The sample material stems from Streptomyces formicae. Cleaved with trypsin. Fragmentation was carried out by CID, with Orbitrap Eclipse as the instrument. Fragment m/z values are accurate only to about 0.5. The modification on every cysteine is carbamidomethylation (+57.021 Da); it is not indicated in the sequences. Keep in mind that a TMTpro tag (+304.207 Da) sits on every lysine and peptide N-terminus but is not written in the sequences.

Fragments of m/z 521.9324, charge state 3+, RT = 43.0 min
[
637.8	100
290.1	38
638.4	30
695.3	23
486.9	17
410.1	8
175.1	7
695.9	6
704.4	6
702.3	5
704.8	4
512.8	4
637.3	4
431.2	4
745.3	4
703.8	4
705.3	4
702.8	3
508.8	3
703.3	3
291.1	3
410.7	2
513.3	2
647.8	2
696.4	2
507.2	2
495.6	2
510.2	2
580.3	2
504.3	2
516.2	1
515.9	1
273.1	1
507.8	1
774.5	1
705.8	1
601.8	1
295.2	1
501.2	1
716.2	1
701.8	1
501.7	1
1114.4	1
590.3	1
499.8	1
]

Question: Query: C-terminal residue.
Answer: R (arginine).

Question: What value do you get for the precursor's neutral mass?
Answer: 1562.775 Da, which is the difference m/z − 1.00728 multiplied by 3.

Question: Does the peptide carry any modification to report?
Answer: No, nothing to report.

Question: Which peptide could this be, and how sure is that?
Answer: QRTEGPWDDR (prob. 99%)

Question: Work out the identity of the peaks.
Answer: y1 at 175.1; y2 at 290.1; b4^2+ at 410.1; b6^2+ at 486.9; b8^2+ at 637.8; b9^2+ at 695.3; y6 at 745.3